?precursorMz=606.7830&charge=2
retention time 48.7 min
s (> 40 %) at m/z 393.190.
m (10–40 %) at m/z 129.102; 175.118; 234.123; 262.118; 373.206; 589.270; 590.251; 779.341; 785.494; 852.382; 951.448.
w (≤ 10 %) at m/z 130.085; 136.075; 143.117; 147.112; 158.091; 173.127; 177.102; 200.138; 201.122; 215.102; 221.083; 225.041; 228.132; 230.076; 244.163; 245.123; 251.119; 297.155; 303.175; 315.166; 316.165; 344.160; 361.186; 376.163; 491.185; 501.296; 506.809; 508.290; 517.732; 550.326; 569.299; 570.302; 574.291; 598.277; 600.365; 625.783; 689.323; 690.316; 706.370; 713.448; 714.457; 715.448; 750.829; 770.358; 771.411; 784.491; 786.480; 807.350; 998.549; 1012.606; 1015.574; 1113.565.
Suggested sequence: NFVYDQSPSR
Estimated confidence: 0.99
Other candidates: none in contention
Modifications: none
Molecular formula: C53H77N15O18
Theoretical neutral mass: 1211.5571 Da
Share of listed intensity explained: 27%
Cleavages seen: 5 of 9
Precursor neutral mass: 1211.551 Da
Residues whose order the peaks leave open: N1-F2, Q6-S9
What each peak is: 175.118 -> y1; 574.291 -> y5; 689.323 -> y6; 852.382 -> y7; 951.448 -> y8; 262.118 -> b2; 361.186 -> b3; 158.091 -> y1-17; 245.123 -> y2-17; 344.160 -> b3-17; 234.123 -> a2; 136.075 -> Y immonium
Further peaks fit a co-eluting peptide: LSNLALVKPEK/2 at m/z 606.37, with 147.112 -> y1; 201.122 -> b2; 315.166 -> b3; 373.206 -> y3; 600.365 -> y5; 713.448 -> y6; 784.491 -> y7

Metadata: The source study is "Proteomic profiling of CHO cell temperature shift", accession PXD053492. The specimen is from Cricetulus griseus. Peptides were generated by digestion with trypsin. Acquired on Orbitrap Eclipse with HCD.